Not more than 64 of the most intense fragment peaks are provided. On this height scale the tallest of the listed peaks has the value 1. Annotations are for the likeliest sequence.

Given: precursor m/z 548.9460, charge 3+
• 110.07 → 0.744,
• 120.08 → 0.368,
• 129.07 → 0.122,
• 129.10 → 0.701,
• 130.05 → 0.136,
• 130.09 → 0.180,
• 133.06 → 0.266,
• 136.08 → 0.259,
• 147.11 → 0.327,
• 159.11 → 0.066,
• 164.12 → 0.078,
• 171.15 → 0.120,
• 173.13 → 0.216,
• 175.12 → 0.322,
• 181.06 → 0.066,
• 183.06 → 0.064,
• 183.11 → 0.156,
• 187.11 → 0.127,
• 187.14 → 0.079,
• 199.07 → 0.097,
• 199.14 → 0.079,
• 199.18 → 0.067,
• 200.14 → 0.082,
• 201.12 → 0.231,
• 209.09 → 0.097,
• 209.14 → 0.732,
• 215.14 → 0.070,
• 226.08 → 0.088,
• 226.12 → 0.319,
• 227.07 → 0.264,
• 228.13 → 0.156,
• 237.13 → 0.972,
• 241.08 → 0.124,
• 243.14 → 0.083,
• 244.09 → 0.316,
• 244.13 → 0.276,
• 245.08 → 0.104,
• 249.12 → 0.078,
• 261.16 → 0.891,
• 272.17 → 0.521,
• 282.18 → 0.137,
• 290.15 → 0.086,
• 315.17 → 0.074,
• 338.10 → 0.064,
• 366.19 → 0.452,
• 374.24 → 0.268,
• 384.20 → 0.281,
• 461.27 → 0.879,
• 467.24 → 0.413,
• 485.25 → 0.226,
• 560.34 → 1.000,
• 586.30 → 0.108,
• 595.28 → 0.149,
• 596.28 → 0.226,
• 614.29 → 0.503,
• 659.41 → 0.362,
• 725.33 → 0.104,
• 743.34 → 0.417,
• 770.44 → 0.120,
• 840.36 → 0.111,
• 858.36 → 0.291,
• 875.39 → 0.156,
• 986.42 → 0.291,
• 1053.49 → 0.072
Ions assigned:
- 110.07: imm. H
- 120.08: imm. F
- 129.10: y1-H2O
- 130.09: y1-NH3
- 147.11: y1
- 159.11: internal-VS-CO
- 171.15: internal-VV-CO
- 173.13: internal-SL-CO
- 183.11: internal-SL-H2O
- 187.11: internal-VS
- 199.14: internal-VV
- 200.14: internal-QV-CO
- 201.12: internal-SL
- 209.14: a2
- 227.07: internal-ED-H2O
- 228.13: internal-QV
- 237.13: b2
- 243.14: y2-H2O
- 244.09: internal-DQ
- 244.13: y2-NH3
- 245.08: internal-ED
- 249.12: internal-FT
- 261.16: y2
- 315.17: internal-SLN
- 366.19: b3-H2O
- 374.24: y3
- 384.20: b3
- 461.27: y4
- 467.24: b4-H2O
- 485.25: b4
- 560.34: y5
- 586.30: a5
- 596.28: b5-H2O
- 614.29: b5
- 659.41: y6
- 725.33: b6-H2O
- 743.34: b6
- 770.44: y7-NH3
- 840.36: b7-H2O
- 858.36: b7
- 986.42: b8
Possible identities:
* HVFTEEDQVVSLNK (0.99)
PTMs: none
Monoisotopic mass: 1643.8155 Da
Mass error: +0.4 ppm
Share of listed intensity explained: 80%
Bonds covered: 12 of 13
Measured neutral mass: 1643.816 Da
Order not fixed by the main ion series: H1-V2

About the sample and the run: The study's record names Spodoptera frugiperda and Trichoplusia ni. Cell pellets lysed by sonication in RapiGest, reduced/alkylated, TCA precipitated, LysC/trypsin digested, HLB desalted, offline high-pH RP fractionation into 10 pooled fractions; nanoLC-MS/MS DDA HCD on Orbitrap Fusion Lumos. Digestion protease: trypsin. Fragment m/z values are singly charged equivalents where a charge could be assigned, and as recorded otherwise.